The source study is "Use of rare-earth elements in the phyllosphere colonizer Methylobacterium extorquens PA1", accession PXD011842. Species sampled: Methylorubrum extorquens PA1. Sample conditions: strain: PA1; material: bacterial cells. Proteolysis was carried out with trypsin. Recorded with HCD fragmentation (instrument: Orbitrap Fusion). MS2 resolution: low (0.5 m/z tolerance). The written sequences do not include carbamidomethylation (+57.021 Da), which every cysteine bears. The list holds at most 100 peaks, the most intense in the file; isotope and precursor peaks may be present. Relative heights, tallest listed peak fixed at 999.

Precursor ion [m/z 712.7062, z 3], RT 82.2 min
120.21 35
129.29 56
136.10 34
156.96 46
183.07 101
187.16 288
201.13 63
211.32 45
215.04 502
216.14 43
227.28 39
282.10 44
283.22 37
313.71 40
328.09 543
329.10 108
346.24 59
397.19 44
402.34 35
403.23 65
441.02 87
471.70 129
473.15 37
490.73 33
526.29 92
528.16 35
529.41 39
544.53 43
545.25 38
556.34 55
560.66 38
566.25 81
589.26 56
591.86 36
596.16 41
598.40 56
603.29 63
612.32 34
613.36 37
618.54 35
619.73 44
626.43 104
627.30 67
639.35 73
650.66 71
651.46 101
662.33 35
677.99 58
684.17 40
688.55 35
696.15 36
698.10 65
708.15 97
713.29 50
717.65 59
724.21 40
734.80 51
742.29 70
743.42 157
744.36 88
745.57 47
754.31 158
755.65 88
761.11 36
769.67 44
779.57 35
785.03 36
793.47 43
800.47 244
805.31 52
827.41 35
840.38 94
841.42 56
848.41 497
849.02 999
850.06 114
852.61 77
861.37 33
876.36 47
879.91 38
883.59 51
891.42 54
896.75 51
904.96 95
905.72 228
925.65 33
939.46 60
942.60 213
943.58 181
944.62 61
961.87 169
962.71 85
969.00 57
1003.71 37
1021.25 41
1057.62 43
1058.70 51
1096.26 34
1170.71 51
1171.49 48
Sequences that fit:
1) DVILPLADELDPQKGEMPR (0.99)
Modified residues: none
Chemical formula: C93H154N24O31S
Theoretical neutral mass: 2135.0933 Da
Precursor mass error: +1.6 ppm
Cleavages seen: 8 of 18
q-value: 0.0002
Fragment annotation:
403.23: y3
589.26: y5
942.60: y8
471.70: y8 2+
708.15: y12 2+
743.42: y13 2+
848.41: y15 2+
566.25: y15 3+
904.96: y16 2+
961.87: y17 2+
215.04: b2
328.09: b3
441.02: b4
651.46: b6
827.41: y7-H2O
187.16: a2